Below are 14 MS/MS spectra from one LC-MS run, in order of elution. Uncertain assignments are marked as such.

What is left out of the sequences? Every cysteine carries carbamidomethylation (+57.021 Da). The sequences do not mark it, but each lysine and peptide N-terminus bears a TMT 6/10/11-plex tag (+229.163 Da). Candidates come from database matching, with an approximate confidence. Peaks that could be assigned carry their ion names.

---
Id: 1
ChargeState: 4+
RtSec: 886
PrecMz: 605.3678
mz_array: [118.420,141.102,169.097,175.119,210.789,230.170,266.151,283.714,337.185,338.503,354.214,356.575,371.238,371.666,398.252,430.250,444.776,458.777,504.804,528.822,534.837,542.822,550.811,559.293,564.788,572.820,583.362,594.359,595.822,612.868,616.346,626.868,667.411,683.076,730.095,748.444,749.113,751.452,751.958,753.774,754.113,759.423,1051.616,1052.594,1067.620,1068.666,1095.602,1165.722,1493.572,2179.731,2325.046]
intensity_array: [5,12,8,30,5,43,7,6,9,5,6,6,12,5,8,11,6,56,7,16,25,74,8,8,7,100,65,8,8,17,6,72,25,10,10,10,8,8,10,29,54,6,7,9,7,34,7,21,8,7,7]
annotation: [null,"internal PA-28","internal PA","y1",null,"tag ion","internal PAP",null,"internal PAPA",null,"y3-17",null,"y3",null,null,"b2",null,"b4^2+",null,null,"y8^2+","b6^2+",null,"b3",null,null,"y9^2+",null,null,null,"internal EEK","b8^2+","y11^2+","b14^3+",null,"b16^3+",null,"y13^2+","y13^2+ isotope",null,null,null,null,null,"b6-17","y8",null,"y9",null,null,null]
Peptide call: AEEKPAPAPPAATKPVR picked at isotope +1
Estimated confidence: confident
Modifications: only the fixed ones; Calculated mass: 2416.4411 Da

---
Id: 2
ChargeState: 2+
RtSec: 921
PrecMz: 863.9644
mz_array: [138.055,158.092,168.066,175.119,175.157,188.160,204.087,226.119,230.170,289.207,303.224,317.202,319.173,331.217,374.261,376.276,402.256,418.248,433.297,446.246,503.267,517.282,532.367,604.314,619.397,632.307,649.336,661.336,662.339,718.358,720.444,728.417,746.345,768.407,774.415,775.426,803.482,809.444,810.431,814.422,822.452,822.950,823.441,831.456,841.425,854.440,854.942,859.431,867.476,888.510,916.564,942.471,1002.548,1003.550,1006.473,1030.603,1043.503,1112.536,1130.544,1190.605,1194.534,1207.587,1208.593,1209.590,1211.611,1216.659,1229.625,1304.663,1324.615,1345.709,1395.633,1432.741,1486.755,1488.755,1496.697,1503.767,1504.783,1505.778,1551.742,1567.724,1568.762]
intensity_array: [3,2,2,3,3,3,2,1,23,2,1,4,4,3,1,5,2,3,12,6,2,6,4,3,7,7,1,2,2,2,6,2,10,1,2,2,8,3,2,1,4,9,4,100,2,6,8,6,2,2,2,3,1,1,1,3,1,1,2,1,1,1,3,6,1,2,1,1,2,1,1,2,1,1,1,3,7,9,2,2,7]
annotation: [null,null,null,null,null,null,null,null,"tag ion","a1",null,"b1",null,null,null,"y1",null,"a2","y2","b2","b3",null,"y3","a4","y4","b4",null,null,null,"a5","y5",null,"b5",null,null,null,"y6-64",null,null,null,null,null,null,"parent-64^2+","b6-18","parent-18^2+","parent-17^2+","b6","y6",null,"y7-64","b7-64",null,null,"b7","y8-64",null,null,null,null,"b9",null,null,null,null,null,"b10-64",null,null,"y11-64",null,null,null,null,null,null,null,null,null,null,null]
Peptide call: SEGENIM(+15.99)TSVGK picked at isotope +1
Estimated confidence: fairly confident
Modifications: oxidation on M7; Calculated mass: 1724.9020 Da

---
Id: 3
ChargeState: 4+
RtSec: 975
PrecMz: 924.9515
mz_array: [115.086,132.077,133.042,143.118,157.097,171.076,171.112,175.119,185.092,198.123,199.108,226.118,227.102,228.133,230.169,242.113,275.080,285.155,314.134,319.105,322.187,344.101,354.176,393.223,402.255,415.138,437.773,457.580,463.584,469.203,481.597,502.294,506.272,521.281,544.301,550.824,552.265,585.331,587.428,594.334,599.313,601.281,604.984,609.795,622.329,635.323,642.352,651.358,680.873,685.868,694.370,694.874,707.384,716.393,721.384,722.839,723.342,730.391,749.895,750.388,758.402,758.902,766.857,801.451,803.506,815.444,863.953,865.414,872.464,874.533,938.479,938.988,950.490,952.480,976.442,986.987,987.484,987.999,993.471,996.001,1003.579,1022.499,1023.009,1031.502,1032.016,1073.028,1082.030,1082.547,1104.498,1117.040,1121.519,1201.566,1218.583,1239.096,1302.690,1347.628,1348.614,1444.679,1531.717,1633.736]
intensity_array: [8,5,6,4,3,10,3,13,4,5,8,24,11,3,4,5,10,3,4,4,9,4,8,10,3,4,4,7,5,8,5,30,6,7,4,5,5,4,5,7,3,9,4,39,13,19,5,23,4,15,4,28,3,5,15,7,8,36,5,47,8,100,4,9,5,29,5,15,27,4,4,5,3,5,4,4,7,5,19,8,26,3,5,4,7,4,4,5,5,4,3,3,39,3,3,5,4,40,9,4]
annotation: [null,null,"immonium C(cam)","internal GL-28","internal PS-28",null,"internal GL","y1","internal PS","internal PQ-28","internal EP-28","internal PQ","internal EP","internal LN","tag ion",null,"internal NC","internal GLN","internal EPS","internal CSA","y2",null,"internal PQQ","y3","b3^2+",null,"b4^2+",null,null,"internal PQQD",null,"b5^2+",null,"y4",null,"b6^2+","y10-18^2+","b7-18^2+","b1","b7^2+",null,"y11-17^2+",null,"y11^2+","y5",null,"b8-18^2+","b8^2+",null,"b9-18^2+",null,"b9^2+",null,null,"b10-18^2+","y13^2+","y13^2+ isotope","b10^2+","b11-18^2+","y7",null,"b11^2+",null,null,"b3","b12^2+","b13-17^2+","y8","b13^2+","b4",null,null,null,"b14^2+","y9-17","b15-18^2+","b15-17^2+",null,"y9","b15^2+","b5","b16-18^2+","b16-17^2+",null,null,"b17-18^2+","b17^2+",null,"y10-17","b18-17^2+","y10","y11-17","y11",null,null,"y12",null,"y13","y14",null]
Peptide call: KSEAEPSNSAGLNCSATSPEPQQDGATQAFR picked at isotope +3
Estimated confidence: confident
Modifications: only the fixed ones; Calculated mass: 3692.7742 Da

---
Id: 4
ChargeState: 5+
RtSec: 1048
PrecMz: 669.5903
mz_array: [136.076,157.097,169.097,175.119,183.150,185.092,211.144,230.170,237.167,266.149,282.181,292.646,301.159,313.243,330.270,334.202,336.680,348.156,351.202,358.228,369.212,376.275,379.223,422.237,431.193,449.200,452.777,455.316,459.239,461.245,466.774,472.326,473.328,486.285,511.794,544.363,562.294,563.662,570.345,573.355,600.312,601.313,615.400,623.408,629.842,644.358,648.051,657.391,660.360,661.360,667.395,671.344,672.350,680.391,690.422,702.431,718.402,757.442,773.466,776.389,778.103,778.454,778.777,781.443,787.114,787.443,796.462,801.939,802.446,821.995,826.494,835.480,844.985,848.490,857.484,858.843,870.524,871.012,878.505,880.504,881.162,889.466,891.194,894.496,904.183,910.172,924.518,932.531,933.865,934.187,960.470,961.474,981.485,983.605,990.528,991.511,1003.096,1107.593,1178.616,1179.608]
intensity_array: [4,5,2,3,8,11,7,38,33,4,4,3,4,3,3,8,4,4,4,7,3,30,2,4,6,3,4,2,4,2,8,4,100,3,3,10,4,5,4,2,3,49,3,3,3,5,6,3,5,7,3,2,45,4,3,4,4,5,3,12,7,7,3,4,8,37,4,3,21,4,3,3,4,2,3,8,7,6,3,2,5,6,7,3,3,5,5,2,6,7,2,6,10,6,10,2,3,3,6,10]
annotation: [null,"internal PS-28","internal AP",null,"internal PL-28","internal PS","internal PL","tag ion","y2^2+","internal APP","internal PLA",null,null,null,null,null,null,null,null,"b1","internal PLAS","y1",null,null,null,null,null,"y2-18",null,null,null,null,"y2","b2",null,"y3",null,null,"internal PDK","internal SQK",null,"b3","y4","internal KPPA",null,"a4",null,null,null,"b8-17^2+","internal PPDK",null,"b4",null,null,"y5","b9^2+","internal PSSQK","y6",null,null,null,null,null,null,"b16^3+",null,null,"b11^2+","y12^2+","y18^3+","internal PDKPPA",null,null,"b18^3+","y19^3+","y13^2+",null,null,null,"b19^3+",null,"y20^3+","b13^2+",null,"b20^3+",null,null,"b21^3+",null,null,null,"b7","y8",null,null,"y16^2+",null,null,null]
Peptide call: QQDAPPDKPPAPSSQKPLASAAPK picked at isotope +1
Estimated confidence: confident
Modifications: only the fixed ones; Calculated mass: 3341.9119 Da

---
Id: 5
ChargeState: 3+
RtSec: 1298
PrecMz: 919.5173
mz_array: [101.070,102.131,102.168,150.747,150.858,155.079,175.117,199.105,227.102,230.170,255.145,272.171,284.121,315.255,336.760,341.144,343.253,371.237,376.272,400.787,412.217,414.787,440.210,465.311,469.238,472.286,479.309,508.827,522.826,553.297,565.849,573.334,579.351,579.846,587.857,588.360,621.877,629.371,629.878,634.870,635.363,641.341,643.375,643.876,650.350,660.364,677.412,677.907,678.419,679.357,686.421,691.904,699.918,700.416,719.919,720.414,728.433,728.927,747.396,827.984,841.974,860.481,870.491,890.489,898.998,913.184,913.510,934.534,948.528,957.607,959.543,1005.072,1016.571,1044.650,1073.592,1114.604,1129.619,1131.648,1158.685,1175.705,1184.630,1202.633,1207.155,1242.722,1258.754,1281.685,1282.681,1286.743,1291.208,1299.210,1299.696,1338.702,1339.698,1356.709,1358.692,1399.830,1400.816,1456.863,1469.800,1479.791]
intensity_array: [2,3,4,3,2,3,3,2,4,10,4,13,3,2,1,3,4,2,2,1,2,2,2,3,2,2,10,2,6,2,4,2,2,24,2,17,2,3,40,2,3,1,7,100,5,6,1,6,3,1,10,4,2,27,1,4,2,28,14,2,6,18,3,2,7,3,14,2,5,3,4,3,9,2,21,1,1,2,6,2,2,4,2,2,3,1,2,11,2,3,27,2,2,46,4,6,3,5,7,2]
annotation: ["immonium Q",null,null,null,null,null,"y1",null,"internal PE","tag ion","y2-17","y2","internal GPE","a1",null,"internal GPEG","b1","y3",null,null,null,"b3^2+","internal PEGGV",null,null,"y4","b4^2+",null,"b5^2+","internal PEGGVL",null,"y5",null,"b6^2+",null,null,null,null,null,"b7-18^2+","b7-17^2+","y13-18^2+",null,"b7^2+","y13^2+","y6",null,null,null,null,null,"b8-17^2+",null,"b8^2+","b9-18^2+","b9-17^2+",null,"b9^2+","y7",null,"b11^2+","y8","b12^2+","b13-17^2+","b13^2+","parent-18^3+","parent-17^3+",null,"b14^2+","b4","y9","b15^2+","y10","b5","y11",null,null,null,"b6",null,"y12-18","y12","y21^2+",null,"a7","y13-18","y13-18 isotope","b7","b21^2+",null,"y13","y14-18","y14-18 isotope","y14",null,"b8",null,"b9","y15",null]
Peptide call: IKQESNQIGPEGGVLSSTTVPR picked at isotope +1
Estimated confidence: confident
Modifications: only the fixed ones; Calculated mass: 2754.5282 Da

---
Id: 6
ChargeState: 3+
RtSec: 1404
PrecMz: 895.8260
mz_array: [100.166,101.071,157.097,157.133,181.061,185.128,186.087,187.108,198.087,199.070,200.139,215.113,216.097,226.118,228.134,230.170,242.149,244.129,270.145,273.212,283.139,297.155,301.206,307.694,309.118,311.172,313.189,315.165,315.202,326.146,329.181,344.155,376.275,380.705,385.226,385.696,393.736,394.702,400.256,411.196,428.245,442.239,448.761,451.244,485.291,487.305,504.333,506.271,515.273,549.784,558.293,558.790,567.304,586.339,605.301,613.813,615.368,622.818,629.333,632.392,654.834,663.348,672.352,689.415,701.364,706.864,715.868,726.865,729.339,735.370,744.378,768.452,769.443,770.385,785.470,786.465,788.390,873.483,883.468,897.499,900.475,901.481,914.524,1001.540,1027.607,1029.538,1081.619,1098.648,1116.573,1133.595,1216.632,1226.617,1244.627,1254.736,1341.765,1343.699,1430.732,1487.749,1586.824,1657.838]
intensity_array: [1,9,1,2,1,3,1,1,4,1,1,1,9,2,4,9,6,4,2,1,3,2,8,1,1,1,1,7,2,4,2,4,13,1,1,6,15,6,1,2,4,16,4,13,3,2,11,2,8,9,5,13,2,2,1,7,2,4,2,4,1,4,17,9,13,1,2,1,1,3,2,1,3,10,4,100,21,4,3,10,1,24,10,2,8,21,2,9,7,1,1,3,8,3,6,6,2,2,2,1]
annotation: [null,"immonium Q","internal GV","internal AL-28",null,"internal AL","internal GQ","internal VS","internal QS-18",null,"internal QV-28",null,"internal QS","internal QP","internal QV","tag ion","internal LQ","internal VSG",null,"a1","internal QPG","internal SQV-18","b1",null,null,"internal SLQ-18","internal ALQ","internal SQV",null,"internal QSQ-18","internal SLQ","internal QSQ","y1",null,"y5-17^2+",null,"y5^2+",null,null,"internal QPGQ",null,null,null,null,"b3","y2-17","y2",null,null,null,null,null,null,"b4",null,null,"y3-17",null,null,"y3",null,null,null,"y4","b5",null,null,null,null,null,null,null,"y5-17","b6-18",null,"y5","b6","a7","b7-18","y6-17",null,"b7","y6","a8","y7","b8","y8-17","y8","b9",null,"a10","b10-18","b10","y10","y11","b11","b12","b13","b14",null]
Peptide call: APSTDSLQSQVSGVALQPGQQK picked at isotope +1
Estimated confidence: confident
Modifications: only the fixed ones; Calculated mass: 2683.4547 Da

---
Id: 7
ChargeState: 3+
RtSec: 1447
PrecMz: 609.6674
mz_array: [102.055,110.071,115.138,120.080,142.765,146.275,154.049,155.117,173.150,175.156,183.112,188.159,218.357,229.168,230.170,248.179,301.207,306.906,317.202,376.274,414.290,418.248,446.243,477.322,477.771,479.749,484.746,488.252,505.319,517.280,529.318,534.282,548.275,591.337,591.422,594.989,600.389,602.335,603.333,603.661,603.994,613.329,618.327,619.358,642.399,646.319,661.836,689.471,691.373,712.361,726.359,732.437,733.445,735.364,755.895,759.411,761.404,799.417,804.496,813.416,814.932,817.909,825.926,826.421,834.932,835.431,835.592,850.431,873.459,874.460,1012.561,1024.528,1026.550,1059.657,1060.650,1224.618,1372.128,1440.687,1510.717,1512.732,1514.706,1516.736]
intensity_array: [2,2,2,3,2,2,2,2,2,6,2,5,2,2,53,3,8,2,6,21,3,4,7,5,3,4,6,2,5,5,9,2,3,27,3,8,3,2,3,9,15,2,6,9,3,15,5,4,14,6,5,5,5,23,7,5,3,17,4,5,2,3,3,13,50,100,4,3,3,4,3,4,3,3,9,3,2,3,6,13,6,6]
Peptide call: unidentified

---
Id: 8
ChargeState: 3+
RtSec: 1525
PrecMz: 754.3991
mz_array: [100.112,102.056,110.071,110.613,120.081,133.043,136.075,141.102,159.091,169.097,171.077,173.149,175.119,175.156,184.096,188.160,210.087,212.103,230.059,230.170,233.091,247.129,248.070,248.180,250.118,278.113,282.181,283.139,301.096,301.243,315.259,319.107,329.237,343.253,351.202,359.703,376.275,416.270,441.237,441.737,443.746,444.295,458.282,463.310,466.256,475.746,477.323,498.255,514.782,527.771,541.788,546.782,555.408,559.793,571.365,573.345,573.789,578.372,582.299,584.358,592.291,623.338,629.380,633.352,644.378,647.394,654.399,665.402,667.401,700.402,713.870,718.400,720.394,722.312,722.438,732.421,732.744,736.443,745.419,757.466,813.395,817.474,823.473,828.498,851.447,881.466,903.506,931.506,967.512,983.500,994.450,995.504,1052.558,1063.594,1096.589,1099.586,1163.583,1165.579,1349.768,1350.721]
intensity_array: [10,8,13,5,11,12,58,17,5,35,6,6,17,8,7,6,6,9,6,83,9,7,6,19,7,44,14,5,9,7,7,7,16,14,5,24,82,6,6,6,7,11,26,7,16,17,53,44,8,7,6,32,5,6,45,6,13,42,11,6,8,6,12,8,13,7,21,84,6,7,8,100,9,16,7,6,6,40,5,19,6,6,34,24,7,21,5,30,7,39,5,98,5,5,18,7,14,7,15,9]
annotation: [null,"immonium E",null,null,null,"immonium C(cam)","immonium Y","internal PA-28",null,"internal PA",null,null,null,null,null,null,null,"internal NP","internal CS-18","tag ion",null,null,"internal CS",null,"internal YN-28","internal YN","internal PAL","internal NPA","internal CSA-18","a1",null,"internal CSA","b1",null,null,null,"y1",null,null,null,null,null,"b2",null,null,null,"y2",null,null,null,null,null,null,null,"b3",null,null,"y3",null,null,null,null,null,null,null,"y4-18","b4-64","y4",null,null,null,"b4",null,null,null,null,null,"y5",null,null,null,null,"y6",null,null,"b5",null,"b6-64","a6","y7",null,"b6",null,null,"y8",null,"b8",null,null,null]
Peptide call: VELM(+15.99)YNPALCSASTTK picked at isotope +2
Estimated confidence: confident
Modifications: oxidation on M4; Calculated mass: 2258.1692 Da

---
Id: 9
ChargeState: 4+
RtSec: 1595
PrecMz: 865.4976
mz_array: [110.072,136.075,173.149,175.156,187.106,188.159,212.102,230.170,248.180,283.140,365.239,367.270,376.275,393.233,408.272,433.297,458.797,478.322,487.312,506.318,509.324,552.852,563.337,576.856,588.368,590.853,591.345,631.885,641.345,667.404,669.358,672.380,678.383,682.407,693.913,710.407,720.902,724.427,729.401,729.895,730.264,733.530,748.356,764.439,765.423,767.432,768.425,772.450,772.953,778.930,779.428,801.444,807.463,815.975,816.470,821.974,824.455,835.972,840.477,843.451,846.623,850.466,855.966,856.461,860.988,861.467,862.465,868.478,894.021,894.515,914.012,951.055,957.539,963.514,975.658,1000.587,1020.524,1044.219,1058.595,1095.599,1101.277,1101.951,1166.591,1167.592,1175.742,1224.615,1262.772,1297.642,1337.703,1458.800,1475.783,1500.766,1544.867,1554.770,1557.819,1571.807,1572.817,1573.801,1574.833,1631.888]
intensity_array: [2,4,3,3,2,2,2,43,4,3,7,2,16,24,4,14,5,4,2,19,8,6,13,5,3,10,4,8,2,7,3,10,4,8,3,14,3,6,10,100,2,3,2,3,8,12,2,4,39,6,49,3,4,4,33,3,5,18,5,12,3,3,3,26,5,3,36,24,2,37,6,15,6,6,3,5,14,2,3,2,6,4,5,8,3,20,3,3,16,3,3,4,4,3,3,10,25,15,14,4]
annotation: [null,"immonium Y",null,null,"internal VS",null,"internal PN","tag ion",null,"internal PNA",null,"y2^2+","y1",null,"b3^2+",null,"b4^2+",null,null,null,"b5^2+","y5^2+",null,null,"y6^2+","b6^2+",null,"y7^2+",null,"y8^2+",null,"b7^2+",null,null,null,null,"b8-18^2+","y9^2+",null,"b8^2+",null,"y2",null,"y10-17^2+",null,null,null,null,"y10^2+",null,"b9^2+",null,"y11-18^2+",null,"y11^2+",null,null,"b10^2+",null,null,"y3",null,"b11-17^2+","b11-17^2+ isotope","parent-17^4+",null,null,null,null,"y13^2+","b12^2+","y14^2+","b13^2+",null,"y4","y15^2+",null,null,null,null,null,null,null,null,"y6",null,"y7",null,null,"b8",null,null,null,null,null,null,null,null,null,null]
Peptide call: VKETTYYDVLGVSPNASAEELKK picked at isotope +1
Estimated confidence: confident
Modifications: only the fixed ones; Calculated mass: 3456.9527 Da

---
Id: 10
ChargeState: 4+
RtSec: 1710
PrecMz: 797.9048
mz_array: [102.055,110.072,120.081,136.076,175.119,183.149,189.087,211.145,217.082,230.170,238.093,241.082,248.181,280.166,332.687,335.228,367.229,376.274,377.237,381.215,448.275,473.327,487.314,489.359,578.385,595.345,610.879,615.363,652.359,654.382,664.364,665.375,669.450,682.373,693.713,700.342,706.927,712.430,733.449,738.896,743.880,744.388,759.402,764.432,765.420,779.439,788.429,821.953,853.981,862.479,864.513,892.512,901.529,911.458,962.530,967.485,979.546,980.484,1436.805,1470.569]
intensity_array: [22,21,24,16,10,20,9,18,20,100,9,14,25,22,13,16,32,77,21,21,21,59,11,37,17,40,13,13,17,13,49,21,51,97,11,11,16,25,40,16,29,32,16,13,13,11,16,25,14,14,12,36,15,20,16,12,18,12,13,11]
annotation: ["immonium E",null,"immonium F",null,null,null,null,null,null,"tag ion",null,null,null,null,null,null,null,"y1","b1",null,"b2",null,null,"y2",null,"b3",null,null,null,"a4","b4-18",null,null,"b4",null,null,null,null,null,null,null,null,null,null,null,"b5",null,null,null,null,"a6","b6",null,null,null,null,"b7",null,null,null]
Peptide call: FAFSPLSEEEEDDEQ(+0.98)KEPMLK picked at isotope +2
Estimated confidence: leaning
Alternative assignments: FAFSPLSEEEEDDEQKEPMLK picked at isotope +3 (doubtful)
A deamidated peptide is hard to tell from a heavier isotope of the unmodified one.

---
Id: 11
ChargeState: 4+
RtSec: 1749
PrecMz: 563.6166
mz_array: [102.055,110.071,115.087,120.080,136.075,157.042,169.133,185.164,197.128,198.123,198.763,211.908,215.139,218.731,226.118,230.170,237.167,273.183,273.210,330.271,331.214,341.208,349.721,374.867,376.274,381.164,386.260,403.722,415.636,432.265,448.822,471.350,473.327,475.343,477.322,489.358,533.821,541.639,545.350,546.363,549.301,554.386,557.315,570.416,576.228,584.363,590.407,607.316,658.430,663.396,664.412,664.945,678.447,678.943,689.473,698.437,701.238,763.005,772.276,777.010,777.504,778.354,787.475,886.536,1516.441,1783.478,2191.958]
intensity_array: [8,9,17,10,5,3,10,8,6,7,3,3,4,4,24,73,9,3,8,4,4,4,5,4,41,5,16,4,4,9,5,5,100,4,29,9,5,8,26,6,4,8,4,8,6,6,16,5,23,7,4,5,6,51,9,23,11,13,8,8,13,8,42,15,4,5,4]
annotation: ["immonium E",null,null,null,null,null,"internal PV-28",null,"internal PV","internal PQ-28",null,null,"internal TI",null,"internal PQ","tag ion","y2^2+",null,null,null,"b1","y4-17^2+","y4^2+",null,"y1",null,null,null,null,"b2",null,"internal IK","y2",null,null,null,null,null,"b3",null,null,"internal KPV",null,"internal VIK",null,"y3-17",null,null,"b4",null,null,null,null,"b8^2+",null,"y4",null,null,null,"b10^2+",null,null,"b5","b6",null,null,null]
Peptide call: TTILEVIKPVPQPK picked at isotope +1
Estimated confidence: confident
Modifications: only the fixed ones; Calculated mass: 2249.4331 Da

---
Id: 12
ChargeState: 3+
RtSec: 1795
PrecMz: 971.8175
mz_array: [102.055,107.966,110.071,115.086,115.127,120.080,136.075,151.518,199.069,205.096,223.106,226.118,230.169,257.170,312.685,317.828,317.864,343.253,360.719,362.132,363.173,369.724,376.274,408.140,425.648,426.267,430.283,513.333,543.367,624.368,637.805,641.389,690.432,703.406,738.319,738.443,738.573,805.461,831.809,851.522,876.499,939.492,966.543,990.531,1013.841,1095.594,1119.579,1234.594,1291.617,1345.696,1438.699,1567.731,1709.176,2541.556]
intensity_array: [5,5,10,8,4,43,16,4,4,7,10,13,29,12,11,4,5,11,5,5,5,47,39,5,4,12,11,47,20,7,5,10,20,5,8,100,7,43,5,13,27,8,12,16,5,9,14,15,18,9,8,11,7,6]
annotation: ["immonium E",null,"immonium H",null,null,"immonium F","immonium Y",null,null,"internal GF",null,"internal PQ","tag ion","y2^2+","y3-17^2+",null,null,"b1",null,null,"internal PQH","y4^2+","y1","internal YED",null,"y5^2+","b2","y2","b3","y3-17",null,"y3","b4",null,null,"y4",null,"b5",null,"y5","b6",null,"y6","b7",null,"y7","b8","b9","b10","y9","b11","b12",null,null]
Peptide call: LSIFDANEDGFESYEDLPQHK picked at isotope +1
Estimated confidence: confident
Modifications: only the fixed ones; Calculated mass: 2911.4282 Da

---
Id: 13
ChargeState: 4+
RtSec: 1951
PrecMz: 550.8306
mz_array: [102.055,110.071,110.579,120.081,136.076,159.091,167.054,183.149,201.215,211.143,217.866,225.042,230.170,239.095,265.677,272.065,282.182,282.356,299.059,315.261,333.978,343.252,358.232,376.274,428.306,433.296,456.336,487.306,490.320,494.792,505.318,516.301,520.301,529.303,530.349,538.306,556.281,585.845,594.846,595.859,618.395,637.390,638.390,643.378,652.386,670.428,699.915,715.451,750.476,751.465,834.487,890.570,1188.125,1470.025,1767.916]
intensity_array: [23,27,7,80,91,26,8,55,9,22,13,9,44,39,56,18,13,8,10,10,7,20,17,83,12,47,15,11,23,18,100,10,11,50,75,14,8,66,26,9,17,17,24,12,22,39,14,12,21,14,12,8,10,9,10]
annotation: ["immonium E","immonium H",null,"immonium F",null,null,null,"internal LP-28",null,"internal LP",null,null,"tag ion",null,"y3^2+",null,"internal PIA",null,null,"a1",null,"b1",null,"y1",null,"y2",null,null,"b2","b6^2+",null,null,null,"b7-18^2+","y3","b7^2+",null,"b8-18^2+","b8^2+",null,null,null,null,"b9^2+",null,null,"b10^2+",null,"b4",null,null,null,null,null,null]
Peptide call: LFIFHTSLPIAEAPGK picked at isotope +1
Estimated confidence: confident
Modifications: only the fixed ones; Calculated mass: 2198.2869 Da

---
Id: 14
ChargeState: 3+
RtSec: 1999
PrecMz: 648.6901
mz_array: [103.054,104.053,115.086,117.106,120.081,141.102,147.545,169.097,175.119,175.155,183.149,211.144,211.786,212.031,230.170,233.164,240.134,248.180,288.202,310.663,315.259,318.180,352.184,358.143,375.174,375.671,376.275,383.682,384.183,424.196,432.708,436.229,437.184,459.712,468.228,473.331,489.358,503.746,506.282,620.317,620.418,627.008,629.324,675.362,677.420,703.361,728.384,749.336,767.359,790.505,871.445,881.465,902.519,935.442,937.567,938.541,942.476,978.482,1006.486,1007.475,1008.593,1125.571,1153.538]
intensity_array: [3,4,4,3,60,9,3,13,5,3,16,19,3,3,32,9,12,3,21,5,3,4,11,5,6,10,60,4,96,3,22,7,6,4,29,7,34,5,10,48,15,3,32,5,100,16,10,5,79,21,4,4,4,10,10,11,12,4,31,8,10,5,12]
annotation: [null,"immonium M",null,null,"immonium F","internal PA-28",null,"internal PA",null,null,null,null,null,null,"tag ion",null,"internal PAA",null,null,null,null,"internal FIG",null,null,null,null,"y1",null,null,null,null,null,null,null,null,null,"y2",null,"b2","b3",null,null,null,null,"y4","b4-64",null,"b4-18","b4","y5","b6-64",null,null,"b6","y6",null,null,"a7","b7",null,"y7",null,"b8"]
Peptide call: FENM(+15.99)PAAFIGMLK picked at isotope +1
Estimated confidence: confident
Modifications: oxidation on M4; Calculated mass: 1942.0462 Da

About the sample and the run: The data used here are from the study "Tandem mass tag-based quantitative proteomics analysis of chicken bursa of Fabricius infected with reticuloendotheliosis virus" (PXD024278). The sample comes from Gallus gallus. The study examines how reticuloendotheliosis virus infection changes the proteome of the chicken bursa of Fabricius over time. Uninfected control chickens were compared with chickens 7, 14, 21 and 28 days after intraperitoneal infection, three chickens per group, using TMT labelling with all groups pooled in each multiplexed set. Sample details: strain: specific-pathogen-free chicken; material: bursa of Fabricius; fraction: 5. Proteolysis was carried out with trypsin. Precursors were fragmented using HCD; instrument: Q Exactive Plus.